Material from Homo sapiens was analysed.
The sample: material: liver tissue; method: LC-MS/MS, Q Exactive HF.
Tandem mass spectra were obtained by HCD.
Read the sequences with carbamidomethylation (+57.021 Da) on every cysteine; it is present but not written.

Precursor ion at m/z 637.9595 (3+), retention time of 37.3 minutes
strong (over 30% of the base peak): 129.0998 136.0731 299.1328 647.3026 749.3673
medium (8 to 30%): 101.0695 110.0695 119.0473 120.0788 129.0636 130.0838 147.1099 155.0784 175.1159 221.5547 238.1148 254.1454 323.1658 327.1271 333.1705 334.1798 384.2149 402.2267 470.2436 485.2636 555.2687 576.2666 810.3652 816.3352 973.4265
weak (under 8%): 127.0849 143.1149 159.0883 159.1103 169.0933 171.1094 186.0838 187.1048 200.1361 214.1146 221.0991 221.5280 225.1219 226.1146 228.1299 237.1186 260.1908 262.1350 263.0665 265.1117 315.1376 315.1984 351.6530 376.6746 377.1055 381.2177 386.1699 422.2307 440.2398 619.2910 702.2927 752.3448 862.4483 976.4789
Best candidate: WGPECHTAYYKWADK
ID confidence: weak
Annotation: y1 = 147.11 | y2 = 262.14 | y3 = 333.17 | y1-NH3 = 130.08 | imm. H = 110.07 | imm. Y = 136.07